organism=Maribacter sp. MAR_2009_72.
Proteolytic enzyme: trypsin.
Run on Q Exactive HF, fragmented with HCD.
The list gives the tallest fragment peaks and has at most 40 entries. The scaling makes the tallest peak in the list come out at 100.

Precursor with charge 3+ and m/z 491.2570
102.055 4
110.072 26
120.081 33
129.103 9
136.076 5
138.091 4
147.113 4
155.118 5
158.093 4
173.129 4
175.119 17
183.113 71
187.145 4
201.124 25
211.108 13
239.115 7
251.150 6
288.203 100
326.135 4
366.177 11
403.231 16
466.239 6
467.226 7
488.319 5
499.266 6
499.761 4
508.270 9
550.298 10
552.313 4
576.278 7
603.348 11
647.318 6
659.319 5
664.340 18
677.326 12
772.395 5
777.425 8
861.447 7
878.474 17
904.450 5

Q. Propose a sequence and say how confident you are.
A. EVDIHTLNFDIR (confident, 99%)

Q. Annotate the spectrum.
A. 175.119: y1 | 288.203: y2 | 403.231: y3 | 550.298: y4 | 664.340: y5 | 777.425: y6 | 878.474: y7 | 508.270: y8^2 | 158.093: y1-NH3 | 647.318: y5-NH3 | 861.447: y7-NH3 | 499.266: y8-H2O^2 | 499.761: y8-NH3^2 | 211.108: b2-H2O | 326.135: b3-H2O | 576.278: b5-H2O | 677.326: b6-H2O | 904.450: b8-H2O | 102.055: a1 | 201.124: a2 | 239.115: HT internal | 251.150: IH internal | 366.177: DIH internal | 466.239: HTLN internal | 467.226: DIHT internal | 110.072: imm(H) | 120.081: imm(F)